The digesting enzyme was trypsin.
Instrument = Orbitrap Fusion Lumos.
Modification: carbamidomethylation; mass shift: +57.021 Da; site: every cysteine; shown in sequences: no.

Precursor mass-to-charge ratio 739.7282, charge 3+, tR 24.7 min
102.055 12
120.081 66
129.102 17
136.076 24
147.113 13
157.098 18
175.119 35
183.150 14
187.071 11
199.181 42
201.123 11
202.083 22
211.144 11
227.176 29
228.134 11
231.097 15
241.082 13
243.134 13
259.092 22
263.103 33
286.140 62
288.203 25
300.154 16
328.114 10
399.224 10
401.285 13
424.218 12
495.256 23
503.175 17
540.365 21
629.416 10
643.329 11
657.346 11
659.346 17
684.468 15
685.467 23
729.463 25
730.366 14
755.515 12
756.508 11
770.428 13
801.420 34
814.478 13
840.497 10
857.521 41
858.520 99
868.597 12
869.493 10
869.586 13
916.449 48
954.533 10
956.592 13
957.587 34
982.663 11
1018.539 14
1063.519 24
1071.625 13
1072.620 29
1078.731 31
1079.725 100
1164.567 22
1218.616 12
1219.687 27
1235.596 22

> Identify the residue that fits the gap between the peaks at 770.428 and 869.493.
A residue mass of 99.068, that of valine (V), matches the observed gap of 99.065.

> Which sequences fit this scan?
IIIDSEVVIATFDAANQELR 0.99

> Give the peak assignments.
102.055 -> imm(E); 120.081 -> imm(F); 175.119 -> y(1); 199.181 -> a(2); 227.176 -> b(2); 288.203 -> y(2); 659.346 -> y(5); 770.428 -> b(7); 801.420 -> y(7); 869.493 -> b(8); 916.449 -> y(8); 1063.519 -> y(9); 1164.567 -> y(10); 1235.596 -> y(11)
Looks chimeric with: EEFDVQTQVLLR/2 at m/z 738.89, with 259.092 -> b(2); 401.285 -> y(3); 729.463 -> y(6); 857.521 -> y(7); 956.592 -> y(8)